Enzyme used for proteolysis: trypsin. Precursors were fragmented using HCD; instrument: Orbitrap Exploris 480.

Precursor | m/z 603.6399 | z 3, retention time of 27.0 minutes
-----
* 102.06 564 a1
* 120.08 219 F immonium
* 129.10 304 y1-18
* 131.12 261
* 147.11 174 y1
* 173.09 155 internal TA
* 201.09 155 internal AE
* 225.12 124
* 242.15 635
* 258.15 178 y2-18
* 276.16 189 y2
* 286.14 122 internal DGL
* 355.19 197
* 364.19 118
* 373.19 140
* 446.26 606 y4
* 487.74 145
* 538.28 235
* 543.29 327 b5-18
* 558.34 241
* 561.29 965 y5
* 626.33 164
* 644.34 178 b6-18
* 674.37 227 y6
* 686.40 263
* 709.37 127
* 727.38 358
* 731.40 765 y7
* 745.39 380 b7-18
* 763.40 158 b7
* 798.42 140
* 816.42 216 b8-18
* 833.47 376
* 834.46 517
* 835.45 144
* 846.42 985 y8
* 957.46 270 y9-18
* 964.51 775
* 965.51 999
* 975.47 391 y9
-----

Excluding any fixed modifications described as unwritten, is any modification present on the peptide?
Negative.

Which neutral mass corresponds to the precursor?
Multiplying (m/z − 1.00728) by 3 gives a neutral mass of 1807.898 Da.

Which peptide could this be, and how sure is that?
EGFKVTTAEDGLDGLEK [99%]
Probable co-eluting peptide: IQMFQGNVIR (2+, m/z 603.33): b2 242.15, b3 373.19, y5 558.34, y6 686.40, y7 833.47, y8 964.51